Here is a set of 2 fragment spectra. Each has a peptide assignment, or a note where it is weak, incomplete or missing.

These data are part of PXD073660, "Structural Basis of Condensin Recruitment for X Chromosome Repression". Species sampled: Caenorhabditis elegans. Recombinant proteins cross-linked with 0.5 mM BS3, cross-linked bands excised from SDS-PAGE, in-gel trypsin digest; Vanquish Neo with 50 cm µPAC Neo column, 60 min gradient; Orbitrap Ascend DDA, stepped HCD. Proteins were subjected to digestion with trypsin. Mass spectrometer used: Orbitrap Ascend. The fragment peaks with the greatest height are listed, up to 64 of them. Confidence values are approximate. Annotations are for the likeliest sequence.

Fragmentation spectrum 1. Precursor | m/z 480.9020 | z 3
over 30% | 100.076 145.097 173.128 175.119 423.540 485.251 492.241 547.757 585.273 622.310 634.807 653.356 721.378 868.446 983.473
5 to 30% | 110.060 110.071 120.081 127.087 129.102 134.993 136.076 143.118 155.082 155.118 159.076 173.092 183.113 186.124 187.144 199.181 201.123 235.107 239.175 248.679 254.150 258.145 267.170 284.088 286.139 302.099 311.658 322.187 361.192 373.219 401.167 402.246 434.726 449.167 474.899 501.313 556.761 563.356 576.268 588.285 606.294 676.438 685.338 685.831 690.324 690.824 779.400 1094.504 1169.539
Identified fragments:
y1 +R: 175.119
y2 +F: 322.187
y3 +Y: 485.251
y4 +H: 622.310
y4 2+: 311.658
y5 +V: 721.378
y5 2+: 361.192
y6 +F: 868.446
y6 2+: 434.726
y7 +D: 983.473
y7 2+: 492.241
y8 +E(+57.02): 1169.539
y8 2+: 585.273
y9 2+ +V: 634.807
y9 3+: 423.540
b2 +AT: 173.092
y8-H2O 2+: 576.268
b2-H2O: 155.082
b3-H2O: 254.150
a2: 145.097
parent-H2O 3+: 474.899
int TV-CO: 173.128
int TV-H2O: 183.113
int TV: 201.123
int VE(+57.02)-CO: 258.145
int E(+57.02)D-H2O: 284.088
int VE(+57.02): 286.139
int E(+57.02)D: 302.099
int VE(+57.02)D: 401.167
int E(+57.02)DF: 449.167
imm H: 110.071
imm F: 120.081
imm Y: 136.076
Putative IDs: {"ATVE(+57.02)DFVHYFR": 0.90}
Protein match: Condensin complex subunit dpy-26 (dpy-26, G5EGE9)

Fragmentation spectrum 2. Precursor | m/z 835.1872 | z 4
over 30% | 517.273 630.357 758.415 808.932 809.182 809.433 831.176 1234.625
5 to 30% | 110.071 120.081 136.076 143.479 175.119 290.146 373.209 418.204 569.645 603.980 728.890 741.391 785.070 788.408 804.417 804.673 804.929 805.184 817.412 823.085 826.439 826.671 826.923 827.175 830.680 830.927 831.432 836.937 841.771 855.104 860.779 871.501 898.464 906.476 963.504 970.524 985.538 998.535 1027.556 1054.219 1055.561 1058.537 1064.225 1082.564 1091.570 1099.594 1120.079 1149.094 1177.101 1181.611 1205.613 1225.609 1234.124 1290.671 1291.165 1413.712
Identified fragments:
y1 +R: 175.119
y2 +D: 290.146
y3 +Q: 418.204
y4 +V: 517.273
y5 +I: 630.357
y6 +Q: 758.415
y7 +L: 871.501
y8 +N: 985.538
y9 +N: 1099.594
y12 +ANE: 1413.712
b10: 1058.537
b15 2+: 809.433
b16 2+ +H(+57.02): 906.476
b18 2+ +IA: 998.535
b19 2+ +N: 1055.561
b20 2+ +E: 1120.079
b21 2+ +N: 1177.101
b21 3+: 785.070
b22 2+ +N: 1234.124
b22 3+: 823.085
b23 2+ +L: 1290.671
b23 3+: 860.779
y6-NH3: 741.391
y9-NH3: 1082.564
b22-NH3 2+: 1225.609
parent-H2O 4+: 830.680
parent-NH3 4+: 830.927
imm H: 110.071
imm F: 120.081
parent-NH3 4+ M+1: 831.176
parent-NH3 4+ M+2: 831.432
b22 2+ M+1: 1234.625
b23 2+ M+1: 1291.165
Putative IDs: {"MGETVRPSSIVSFLLH(+57.02)IANENNLQIVQDR": 0.80, "none of these": 0.20}